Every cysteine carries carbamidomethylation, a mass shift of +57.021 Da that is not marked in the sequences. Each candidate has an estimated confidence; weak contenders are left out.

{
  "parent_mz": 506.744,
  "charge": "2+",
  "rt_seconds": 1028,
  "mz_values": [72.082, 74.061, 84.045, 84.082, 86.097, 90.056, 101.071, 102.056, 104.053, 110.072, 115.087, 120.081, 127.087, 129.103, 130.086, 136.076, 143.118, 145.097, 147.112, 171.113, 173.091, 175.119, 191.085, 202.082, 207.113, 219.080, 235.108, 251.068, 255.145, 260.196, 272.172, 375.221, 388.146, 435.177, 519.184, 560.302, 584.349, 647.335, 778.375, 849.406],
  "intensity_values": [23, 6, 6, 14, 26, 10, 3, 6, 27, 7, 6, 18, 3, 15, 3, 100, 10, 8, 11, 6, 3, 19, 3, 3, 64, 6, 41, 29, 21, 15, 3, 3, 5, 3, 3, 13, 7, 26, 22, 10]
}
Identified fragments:
147.112  y1 +K
260.196  y2 +L
375.221  y3 +D
560.302  y6 +GGA
647.335  y7 +S
778.375  y8 +M
849.406  y9 +A
235.108  b2 +YA
129.103  y1-18
130.086  y1-17
207.113  a2
191.085  internal-MS-28
202.082  internal-SGG
219.080  internal-MS
84.082  imm. K-17
86.097  imm. L/I
104.053  imm. M
136.076  imm. Y
Ranked matches:
1) YAMSGGADLK - 0.99
Modified residues: none | Formula: C43H69N11O15S | Calculated mass: 1011.4695 Da | Intensity explained: 66% | Protein: Lipoprotein (MXAN_0962, Q1DDQ0) | Taxon: Myxococcus xanthus

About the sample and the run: The material is from Myxococcus xanthus DK 1622. Experimental condition: strain: DK1622 derivative. Proteins were proteolysed with trypsin. The instrument was Q Exactive.